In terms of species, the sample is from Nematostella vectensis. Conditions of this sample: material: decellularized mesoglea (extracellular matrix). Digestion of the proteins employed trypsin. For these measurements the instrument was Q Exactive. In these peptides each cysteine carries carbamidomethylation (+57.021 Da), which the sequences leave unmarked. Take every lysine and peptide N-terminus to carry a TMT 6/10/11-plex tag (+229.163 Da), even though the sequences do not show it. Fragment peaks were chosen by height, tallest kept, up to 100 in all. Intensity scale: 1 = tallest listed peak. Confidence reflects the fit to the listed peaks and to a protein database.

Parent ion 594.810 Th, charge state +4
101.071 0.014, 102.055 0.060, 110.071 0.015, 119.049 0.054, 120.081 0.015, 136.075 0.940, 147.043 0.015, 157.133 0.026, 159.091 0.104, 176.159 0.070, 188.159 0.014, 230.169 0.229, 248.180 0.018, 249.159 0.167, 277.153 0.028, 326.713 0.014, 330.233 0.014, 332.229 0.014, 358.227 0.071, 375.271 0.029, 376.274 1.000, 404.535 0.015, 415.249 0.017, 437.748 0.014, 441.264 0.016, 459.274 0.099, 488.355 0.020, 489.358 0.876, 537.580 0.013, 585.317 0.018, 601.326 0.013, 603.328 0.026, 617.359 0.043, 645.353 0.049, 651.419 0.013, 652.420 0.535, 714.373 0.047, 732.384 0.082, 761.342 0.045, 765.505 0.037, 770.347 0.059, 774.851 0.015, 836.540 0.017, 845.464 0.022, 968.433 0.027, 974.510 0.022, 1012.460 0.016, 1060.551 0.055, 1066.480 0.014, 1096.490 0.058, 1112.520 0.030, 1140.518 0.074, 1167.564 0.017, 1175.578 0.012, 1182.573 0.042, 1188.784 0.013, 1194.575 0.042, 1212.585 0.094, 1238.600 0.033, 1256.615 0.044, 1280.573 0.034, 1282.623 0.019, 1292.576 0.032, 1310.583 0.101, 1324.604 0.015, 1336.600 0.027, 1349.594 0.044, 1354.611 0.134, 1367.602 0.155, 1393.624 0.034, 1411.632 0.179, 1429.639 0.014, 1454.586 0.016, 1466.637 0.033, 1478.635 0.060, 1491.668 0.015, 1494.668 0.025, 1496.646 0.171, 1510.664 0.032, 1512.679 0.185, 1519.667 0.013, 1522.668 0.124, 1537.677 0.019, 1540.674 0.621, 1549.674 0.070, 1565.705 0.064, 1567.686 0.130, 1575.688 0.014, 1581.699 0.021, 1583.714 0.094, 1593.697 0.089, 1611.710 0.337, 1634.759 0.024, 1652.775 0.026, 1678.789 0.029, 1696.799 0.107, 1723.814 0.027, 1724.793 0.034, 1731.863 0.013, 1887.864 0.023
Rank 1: QTWSLEQVDGEAIYLK and a calcium ion in place of two protons (+37.947 Da), position not fixed by the fragments (confidence 0.90)
Protein match: Fascin (NEMVEDRAFT_v1g182068, A7RUD3); Organism: Nematostella vectensis
Explained peaks: y1 (376.274) | y2 (489.358) | y3 (652.420) | y3^2+ (326.713) | y4 (765.505) | y5 (836.540) | y8 (1175.578) | y13 (1731.863) | b1 (358.227) | b2 (459.274) | b3 (645.353) | b4 (732.384) | b5 (845.464) | b6 (974.510) | b9 (1354.611) | b10 (1411.632) | b11 (1540.674) | b12 (1611.710) | b13 (1724.793) | b14 (1887.864) | b2-H2O (441.264) | b4-H2O (714.373) | b9-H2O (1336.600) | b10-H2O (1393.624) | b11-H2O (1522.668) | b12-H2O (1593.697) | a1 (330.233) | a3 (617.359) | a11 (1512.679) | a12 (1583.714) | a13 (1696.799) | IY-CO internal (249.159) | IY internal (277.153) | Imm-Q (101.071) | Imm-E (102.055) | Imm-Y (136.075) | Imm-W (159.091) | intact tag (230.169)